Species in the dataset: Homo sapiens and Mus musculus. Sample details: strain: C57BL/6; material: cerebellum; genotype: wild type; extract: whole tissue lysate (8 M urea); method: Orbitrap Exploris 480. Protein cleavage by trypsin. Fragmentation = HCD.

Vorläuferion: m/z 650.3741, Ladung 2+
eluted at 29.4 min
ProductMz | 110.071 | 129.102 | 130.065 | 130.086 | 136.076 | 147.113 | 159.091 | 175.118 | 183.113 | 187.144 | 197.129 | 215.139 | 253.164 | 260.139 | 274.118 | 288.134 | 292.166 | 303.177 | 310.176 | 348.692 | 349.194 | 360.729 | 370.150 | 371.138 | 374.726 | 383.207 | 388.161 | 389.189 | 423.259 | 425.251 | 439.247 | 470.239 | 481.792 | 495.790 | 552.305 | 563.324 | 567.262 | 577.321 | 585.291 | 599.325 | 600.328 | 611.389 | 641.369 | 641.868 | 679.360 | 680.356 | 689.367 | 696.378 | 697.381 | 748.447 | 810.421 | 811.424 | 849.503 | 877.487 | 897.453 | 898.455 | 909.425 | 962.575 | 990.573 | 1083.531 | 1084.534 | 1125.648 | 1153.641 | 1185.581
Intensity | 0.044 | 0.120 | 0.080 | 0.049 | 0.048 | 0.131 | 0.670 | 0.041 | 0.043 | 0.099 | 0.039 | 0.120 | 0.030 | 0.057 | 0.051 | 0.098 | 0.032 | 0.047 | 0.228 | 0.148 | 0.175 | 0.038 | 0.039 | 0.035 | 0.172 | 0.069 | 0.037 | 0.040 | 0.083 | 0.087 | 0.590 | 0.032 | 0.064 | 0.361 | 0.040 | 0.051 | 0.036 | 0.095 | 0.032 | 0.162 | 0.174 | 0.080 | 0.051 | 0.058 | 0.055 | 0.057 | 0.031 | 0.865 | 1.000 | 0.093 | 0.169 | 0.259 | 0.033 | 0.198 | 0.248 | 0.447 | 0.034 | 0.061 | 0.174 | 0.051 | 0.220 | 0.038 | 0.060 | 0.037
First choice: LREVLHELYK, 99%
Mods: none
Elemental formula: C60H98N16O16
Monoisotopic mass: 1298.7347 Da
Precursor mass error: -0.8 ppm
Explained intensity: 32%
Bond coverage: 5 of 9
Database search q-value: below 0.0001
Observed mass: 1298.734 Da
Order not fixed by the main ion series: L1-L5
Ion assignments: 110.07 [immonium H], 129.10 [y1-18], 130.09 [y1-17], 136.08 [immonium Y], 147.11 [y1], 253.16 [b2-17], 292.17 [y2-18], 310.18 [y2], 374.73 [b6^2], 423.26 [y3], 439.25 [b7^2], 495.79 [b8^2], 552.31 [y4], 577.32 [b9^2], 611.39 [b5], 641.37 [precursor-18^2], 641.87 [precursor-18^2+i], 689.37 [y5], 748.45 [b6], 877.49 [b7], 962.58 [a8], 990.57 [b8], 1125.65 [a9], 1153.64 [b9]
Probably co-isolated: ITWSNPPAQGAR/2 at m/z 649.34, with 175.12 [y1], 215.14 [b2], 303.18 [y3], 599.33 [y6], 696.38 [y7], 810.42 [y8], 897.45 [y9], 1083.53 [y10]